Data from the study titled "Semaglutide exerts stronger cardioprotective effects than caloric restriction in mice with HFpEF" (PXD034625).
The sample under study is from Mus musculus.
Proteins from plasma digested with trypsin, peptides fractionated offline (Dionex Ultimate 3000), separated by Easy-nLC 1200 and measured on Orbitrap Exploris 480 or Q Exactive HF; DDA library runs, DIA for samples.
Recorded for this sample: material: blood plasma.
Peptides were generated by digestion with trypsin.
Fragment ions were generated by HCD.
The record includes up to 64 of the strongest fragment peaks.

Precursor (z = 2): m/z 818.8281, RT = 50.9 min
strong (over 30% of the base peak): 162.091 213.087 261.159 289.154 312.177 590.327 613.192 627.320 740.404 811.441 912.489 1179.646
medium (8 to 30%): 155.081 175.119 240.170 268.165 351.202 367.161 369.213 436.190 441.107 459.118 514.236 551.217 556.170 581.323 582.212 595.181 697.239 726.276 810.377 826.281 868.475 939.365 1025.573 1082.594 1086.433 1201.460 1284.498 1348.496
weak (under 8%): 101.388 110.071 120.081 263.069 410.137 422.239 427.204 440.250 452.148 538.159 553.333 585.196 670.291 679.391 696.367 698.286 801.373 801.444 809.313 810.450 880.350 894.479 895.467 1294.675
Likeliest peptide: (+26.02)-VYM(+15.99)DFLEDC(+57.02)C(+57.02)SR (fairly high)
PTMs: an acetaldehyde adduct on the N-terminus, oxidation on M3, carbamidomethylation on C9 and carbamidomethylation on C10; Theoretical neutral mass: 1635.6368 Da; Share of listed intensity explained: 28%; Bond coverage: 8 of 11; Protein: Afamin (Afm, O89020); Protein's organism: Mus musculus; Observed mass: 1635.642 Da; Stretches of unproven order: V1-Y2, C9-S11
Assigned peaks:
120.081	F immonium
175.119	y1
261.159	a2
289.154	b2
410.137	int(M(+15.99)DF)
436.190	b3
551.217	b4
582.212	y4
670.291	a5
697.239	y5
698.286	b5
826.281	y6
939.365	y7
1086.433	y8
1201.460	y9
1284.498	y10-CH4SO
1348.496	y10